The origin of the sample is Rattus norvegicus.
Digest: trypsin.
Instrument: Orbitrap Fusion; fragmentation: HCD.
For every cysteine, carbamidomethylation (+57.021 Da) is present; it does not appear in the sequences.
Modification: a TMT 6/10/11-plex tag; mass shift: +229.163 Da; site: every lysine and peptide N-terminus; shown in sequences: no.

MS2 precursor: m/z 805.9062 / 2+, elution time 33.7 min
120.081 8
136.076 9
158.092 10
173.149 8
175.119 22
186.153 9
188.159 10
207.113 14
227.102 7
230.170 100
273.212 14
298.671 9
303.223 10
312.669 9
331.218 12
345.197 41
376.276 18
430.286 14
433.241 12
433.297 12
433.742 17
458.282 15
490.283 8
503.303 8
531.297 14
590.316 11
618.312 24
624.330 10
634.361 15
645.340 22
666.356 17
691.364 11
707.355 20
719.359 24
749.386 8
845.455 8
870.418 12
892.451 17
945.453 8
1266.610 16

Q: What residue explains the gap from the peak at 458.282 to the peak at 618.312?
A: The spacing comes out at 160.030. That corresponds to cysteine (C) with carbamidomethylation, residue mass 160.031.

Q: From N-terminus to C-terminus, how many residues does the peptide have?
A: It contains 12 residues.

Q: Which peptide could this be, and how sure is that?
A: DLCTPETGVSFR
Probability correct: 0.99
Close rivals: none in contention

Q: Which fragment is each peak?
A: 120.081 [imm(F)], 158.092 [y1-NH3], 175.119 [y1], 230.170 [whole tag], 345.197 [b1], 430.286 [a2], 458.282 [b2], 590.316 [a3], 618.312 [b3], 666.356 [y6], 691.364 [a4], 719.359 [b4], 892.451 [y8], 945.453 [b6], 1266.610 [y11]

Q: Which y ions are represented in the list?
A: y1, y6, y8 and y11.

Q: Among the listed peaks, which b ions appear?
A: b1, b2, b3, b4 and b6.

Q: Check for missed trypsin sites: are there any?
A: Zero.